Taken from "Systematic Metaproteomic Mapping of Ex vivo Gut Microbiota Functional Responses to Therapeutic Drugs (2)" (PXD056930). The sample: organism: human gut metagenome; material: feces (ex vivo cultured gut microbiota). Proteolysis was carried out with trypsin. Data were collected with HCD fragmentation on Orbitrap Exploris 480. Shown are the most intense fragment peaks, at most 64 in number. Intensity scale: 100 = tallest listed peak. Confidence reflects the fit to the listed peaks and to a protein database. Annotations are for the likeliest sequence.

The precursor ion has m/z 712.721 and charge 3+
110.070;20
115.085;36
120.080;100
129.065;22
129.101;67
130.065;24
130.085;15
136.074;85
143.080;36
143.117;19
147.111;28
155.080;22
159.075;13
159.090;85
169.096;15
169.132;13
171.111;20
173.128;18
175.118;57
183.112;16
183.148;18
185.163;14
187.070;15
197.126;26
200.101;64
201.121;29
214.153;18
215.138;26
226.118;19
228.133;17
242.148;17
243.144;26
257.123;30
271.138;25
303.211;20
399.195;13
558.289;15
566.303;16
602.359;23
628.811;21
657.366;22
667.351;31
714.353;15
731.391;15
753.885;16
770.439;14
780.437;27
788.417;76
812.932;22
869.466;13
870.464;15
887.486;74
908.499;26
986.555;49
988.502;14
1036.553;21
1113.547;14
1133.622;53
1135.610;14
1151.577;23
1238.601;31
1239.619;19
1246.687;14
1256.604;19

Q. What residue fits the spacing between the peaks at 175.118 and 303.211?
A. Observed 128.093, residue mass 128.095, matched to lysine (K).

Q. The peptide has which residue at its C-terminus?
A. It is arginine (R).

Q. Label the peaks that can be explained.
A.
175.12 y1
303.21 y2
602.36 y5
731.39 y6
788.42 y7
887.49 y8
986.56 y9
1133.62 y10
812.93 y15^2
869.47 y16^2
143.08 b2
200.10 b3
271.14 b4
399.20 b5
870.46 y8-NH3
115.09 a2
243.14 a4
129.07 int(AG)
143.12 int(IG-CO)
159.08 int(GE-CO)
171.11 int(IG)
187.07 int(GE)
197.13 int(TL-H2O)
214.15 int(QI-CO)
215.14 int(TL)
228.13 int(IGG)
242.15 int(QI)
257.12 int(GAQ)
120.08 F immonium
136.07 Y immonium

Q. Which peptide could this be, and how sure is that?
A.
1. AAGAQIGGYTLFVVGEGIEKR - 99%

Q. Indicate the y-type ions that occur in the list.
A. y1, y2, y5, y6, y7, y8, y9, y10, y15 and y16.

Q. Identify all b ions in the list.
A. b2, b3, b4 and b5.

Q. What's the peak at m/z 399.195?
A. The annotation at m/z 399.195 is b5, which stands for the first 5 residues (AAGAQ), charge 1+.

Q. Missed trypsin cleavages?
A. The sequence shows 1: after K20.